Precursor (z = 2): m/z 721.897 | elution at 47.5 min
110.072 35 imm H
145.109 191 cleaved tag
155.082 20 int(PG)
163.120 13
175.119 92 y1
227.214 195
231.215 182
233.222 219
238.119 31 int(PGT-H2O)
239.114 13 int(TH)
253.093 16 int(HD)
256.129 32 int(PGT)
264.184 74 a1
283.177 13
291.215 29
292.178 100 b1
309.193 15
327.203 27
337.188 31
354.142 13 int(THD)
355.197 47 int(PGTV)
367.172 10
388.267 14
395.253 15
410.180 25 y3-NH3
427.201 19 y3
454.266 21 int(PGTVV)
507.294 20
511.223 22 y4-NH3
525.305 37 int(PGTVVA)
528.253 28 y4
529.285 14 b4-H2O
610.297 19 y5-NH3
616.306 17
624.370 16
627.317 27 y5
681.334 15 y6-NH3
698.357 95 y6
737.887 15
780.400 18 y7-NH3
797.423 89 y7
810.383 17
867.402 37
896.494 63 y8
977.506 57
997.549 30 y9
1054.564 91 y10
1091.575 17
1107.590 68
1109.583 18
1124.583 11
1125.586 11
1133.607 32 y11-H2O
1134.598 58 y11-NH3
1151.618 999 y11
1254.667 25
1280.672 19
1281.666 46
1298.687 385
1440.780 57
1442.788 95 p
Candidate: (+144.10)-FPGTVVAVTHDR
Conf.: secure, 99%
Not ruled out: none found
Theoretical neutral mass: 1441.7799 Da | Bonds covered: 10 of 11 | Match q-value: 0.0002 | Order not shown by the fragments: H10-D11

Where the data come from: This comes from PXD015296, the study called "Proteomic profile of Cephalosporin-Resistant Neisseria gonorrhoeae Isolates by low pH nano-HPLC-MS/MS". The material is from Neisseria gonorrhoeae. Conditions of this sample: material: cells; medium: GC agar; time: 20 h growth; extract: whole-cell lysate, tryptic peptides; itraq channels: reference strain ATCC 49226 (114) and three cephalosporin-resistant clinical isolates (115, 116, 117). Cleavage enzyme: trypsin. Instrument | Q Exactive.